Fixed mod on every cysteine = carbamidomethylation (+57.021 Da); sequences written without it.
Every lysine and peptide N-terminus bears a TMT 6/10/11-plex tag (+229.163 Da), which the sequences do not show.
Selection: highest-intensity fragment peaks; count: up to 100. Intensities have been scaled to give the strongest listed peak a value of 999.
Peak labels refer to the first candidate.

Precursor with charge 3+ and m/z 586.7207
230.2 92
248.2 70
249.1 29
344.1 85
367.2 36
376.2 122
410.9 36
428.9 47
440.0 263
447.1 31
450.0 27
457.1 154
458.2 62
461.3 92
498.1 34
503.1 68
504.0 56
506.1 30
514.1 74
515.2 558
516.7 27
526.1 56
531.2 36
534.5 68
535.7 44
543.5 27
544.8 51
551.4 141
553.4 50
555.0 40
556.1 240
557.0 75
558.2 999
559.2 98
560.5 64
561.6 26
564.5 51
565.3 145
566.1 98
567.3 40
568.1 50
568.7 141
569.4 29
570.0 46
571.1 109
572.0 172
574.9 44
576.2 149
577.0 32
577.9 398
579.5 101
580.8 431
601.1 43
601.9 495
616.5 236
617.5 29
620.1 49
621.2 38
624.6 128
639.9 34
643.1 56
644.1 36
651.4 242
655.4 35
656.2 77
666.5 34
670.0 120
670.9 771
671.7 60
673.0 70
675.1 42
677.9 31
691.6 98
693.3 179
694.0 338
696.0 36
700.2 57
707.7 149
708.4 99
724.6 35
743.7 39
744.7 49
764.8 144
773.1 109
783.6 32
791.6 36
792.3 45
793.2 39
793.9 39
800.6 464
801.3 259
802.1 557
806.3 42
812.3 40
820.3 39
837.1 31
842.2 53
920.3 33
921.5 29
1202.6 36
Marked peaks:
- 344.1: b1
- 376.2: y1
- 440.0: b2-NH3
- 457.1: b2
- 458.2: b2 isotope
- 553.4: y6^2
- 556.1: b3
- 557.0: b3 isotope
- 580.8: parent-H2O^3
- 601.9: y7^2
- 651.4: y8^2
- 691.6: b9^2
- 707.7: y9^2
- 1202.6: y7
Interpretation: NIVPALTSKK
P(correct): 99%
Modified residues: only the fixed ones | Theoretical neutral mass: 1757.1383 Da | Precursor mass error: +1.1 ppm | Intensity explained: 21% | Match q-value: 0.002 | Protein match: ATP-dependent (S)-NAD(P)H-hydrate dehydratase (Naxd, Q9CZ42) | Protein positions: 55-64 | Protein's organism: Mus musculus | Observed mass: 1757.140 Da | Stretches of unproven order: A5-K9

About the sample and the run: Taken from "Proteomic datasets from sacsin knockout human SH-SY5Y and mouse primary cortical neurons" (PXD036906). Sample source (organism): Mus musculus. Cleaved with trypsin. These are CID spectra. Fragment m/z values are accurate only to about 0.5.